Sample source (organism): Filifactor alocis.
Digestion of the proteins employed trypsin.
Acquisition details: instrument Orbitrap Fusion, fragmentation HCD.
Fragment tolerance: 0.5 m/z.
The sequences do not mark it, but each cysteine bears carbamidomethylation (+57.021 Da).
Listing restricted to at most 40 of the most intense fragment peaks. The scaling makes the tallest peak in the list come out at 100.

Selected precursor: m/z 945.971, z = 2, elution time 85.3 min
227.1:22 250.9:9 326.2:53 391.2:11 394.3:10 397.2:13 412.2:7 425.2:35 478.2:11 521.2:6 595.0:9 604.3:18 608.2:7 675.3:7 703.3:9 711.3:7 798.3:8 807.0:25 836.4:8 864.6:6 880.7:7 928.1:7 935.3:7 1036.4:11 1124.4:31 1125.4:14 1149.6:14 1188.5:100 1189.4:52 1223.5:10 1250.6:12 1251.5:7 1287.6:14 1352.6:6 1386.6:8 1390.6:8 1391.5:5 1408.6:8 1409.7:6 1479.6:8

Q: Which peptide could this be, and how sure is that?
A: MFPEVVPQVSDALSPM(ox)K, 99%

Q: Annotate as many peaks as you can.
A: 391.2: y3; 478.2: y4; 595.0: y11(2+); 604.3: b5; 675.3: a6; 703.3: b6; 807.0: y15(2+); 864.6: y8; 880.7: y16(2+); 1188.5: y11; 1189.4: y11+i; 1287.6: y12; 1386.6: y13

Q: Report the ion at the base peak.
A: m/z 1188.5 is labelled y11, which refers to the last 11 residues (PQVSDALSPMK), charge 1+.

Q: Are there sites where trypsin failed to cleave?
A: Missed cleavages: none.

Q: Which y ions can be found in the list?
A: y3, y4, y8, y11, y12, y13, y15 and y16.

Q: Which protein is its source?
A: 4Fe-4S binding domain protein (HMPREF0389_01130, D6GSP3), residues 309 to 325.